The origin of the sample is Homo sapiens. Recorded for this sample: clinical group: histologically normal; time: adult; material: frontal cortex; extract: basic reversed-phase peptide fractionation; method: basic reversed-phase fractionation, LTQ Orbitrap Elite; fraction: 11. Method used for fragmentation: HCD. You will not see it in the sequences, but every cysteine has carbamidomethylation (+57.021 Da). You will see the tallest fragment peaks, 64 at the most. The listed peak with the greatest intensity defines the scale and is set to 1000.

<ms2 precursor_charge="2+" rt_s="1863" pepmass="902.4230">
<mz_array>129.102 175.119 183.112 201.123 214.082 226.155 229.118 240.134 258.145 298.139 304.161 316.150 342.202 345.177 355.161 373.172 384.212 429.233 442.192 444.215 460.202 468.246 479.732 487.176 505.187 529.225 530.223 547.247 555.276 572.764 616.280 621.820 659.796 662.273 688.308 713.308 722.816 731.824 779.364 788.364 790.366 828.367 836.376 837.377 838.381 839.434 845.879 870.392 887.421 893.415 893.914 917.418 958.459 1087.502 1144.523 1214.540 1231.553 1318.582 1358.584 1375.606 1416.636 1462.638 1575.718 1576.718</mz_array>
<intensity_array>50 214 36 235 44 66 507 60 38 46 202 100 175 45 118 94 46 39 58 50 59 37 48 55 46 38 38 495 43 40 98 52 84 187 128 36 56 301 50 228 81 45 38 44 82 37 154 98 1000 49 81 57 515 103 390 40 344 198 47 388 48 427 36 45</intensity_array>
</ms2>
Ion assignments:
m/z 175.119: y1
m/z 304.161: y2
m/z 547.247: y4
m/z 662.273: y5
m/z 790.366: y6
m/z 887.421: y7
m/z 958.459: y8
m/z 479.732: y8^2+
m/z 1087.502: y9
m/z 1144.523: y10
m/z 572.764: y10^2+
m/z 1231.553: y11
m/z 616.280: y11^2+
m/z 1318.582: y12
m/z 659.796: y12^2+
m/z 1375.606: y13
m/z 688.308: y13^2+
m/z 1462.638: y14
m/z 731.824: y14^2+
m/z 1575.718: y15
m/z 788.364: y15^2+
m/z 845.879: y16^2+
m/z 229.118: b2
m/z 342.202: b3
m/z 429.233: b4
m/z 917.418: b10
m/z 530.223: y4-NH3
m/z 870.392: y7-NH3
m/z 1358.584: y13-NH3
m/z 722.816: y14-H2O^2+
m/z 779.364: y15-H2O^2+
m/z 468.246: b5-H2O
m/z 555.276: b6-H2O
m/z 828.367: b9-H2O
m/z 201.123: a2
m/z 893.415: parent-H2O^2+
m/z 893.914: parent-NH3^2+
m/z 226.155: int(PK)
m/z 240.134: int(LSG-H2O)
m/z 258.145: int(LSG)
m/z 298.139: int(EAP)
m/z 316.150: int(DLS)
m/z 345.177: int(LSGS)
m/z 355.161: int(GEAP)
m/z 373.172: int(DLSG)
m/z 713.308: int(PKDNEE)
m/z 1576.718: y15 isotope
Interpretation: IDLSGSSGEAPKDNEER
Confidence: secure
Alternatives: -
Share of listed intensity explained: 91% | Species: Homo sapiens